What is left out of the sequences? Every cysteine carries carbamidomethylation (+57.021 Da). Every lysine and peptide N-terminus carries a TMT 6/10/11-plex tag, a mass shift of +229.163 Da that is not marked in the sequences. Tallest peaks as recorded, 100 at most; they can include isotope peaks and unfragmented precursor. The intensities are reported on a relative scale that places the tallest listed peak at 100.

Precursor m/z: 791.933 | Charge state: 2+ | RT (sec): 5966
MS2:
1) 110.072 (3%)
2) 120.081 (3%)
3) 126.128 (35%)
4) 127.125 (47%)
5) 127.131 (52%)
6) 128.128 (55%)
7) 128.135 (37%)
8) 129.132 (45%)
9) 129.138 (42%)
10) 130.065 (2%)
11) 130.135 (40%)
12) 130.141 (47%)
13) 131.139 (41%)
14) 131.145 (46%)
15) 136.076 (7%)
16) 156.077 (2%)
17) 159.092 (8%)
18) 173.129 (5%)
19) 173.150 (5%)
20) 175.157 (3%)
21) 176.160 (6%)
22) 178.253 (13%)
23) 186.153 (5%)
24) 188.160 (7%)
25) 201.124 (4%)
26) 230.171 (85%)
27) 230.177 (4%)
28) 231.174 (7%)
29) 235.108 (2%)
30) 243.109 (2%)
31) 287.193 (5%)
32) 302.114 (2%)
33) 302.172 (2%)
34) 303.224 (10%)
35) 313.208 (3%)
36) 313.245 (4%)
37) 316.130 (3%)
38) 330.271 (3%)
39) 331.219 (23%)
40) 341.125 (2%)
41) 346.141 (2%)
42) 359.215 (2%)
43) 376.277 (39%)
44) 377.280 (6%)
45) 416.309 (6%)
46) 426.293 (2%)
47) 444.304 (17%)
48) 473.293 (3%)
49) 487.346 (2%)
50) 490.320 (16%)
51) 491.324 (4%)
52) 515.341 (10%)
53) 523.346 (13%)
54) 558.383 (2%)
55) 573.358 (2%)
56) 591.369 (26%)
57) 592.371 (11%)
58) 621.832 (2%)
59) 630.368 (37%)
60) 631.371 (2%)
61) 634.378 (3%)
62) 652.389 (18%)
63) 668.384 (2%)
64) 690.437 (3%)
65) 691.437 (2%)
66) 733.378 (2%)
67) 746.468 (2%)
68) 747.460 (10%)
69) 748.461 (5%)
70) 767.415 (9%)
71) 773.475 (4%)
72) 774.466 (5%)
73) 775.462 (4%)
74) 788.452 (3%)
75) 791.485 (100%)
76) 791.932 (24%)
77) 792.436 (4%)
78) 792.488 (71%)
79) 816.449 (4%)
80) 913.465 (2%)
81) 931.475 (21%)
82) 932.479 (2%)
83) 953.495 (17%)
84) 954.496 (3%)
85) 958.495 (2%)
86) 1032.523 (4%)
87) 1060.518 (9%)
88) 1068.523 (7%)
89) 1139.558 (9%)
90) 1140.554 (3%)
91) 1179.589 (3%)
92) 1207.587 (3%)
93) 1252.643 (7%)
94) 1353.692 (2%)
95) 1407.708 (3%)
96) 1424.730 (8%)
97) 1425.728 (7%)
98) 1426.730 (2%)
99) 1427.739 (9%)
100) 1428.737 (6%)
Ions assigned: 120.081 imm F, 126.128 reporter ion, 127.125 reporter ion, 127.131 reporter ion, 128.128 reporter ion, 128.135 reporter ion, 129.132 reporter ion, 129.138 reporter ion, 130.135 reporter ion, 130.141 reporter ion, 131.139 reporter ion, 131.145 reporter ion, 159.092 imm W, 230.171 tag ion, 231.174 tag ion iso1, 302.114 DW internal, 303.224 a1, 331.219 b1, 376.277 y1, 377.280 y1 iso1, 416.309 a2, 426.293 b2-18, 444.304 b2, 487.346 a3, 515.341 b3, 523.346 y2, 630.368 b4, 631.371 b4 iso1, 634.378 y3-18, 652.389 y3, 767.415 y4, 788.452 a5, 791.932 p(2+), 792.436 p(2+) iso1, 816.449 b5, 913.465 b6-18, 931.475 b6, 932.479 b6 iso1, 953.495 y5, 954.496 y5 iso1, 1032.523 a7, 1060.518 b7, 1068.523 y6, 1139.558 y7, 1140.554 y7 iso1, 1179.589 a8, 1207.587 b8, 1252.643 y8
Top candidate: TLADWDEFK
Confidence: 99%
Modifications: only the fixed ones; Elemental formula: C68[13C]8H113N13[15N]2O21; Intensity explained: 69%; Species: Desulfitobacterium hafniense

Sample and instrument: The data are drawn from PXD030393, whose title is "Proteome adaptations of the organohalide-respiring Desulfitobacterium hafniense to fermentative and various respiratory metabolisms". Origin (species): Desulfitobacterium hafniense DCB-2. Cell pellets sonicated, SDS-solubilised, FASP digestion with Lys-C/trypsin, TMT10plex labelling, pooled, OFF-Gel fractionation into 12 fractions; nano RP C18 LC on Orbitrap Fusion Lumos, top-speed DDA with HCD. The digestion used trypsin. Fragmentation: HCD; instrument: Orbitrap Fusion Lumos.